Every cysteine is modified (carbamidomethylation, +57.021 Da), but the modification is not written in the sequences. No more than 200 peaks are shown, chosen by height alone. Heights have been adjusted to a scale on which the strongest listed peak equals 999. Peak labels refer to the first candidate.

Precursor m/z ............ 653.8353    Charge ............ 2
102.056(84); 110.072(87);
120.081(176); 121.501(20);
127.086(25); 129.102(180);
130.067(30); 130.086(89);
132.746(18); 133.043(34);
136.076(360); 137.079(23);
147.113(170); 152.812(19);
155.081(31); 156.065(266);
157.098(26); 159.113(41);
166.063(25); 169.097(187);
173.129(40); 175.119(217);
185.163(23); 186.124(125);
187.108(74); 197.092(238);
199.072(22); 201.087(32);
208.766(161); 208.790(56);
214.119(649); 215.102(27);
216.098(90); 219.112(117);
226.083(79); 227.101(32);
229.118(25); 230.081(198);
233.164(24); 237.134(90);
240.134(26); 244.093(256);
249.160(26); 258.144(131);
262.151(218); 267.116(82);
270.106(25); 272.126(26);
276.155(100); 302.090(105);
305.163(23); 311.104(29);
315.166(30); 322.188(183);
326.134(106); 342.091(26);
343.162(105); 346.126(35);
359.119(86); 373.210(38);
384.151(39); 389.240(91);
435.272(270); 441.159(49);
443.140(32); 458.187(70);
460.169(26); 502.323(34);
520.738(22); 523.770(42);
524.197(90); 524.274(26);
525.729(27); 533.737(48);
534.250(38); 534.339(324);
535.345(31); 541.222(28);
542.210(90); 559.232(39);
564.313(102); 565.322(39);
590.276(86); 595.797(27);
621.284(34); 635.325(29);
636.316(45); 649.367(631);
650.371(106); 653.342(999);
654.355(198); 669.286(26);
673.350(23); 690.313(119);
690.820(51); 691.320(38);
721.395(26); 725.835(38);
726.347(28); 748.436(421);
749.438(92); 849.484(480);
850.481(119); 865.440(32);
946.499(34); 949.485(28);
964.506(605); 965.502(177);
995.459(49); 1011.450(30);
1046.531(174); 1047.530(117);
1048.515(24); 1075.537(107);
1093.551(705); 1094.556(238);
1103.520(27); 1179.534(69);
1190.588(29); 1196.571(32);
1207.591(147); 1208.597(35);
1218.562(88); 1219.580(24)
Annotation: 175.119 (y1 +R) | 322.188 (y2 +F) | 435.272 (y3 +L) | 534.339 (y4 +V) | 649.367 (y5 +D) | 748.436 (y6 +V) | 849.484 (y7 +T) | 964.506 (y8 +D) | 1093.551 (y9 +E) | 1207.591 (y10 +N) | 214.119 (b2 +VN) | 343.162 (b3 +E) | 458.187 (b4 +D) | 559.232 (b5 +T) | 305.163 (y2-NH3) | 946.499 (y8-H2O) | 1075.537 (y9-H2O) | 197.092 (b2-NH3) | 326.134 (b3-NH3) | 441.159 (b4-NH3) | 541.222 (b5-H2O) | 542.210 (b5-NH3) | 186.124 (a2) | 315.166 (a3) | 187.108 (int. VD-CO) | 215.102 (int. VD) | 216.098 (int. NE-CO) | 226.083 (int. NE-H2O) | 244.093 (int. NE) | 346.126 (int. EDT) | 359.119 (int. NED) | 460.169 (int. NEDT) | 102.056 (imm. E) | 120.081 (imm. F) | 535.345 (y4 iso1) | 650.371 (y5 iso1) | 749.438 (y6 iso1) | 850.481 (y7 iso1) | 965.502 (y8 iso1) | 1094.556 (y9 iso1) | 1208.597 (y10 iso1)
ID: VNEDTVDVLFR
ID confidence: 99%
Modified residues: none
Elemental formula: C57H91N15O20
Monoisotopic mass: 1305.6565 Da
Order not shown by the fragments: none

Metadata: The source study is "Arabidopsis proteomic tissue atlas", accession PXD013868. The material is from Arabidopsis thaliana. Conditions of this sample: strain: Columbia-0; genotype: wild type. For digestion, trypsin was used. MS2 spectra: HCD, acquired on Q Exactive HF.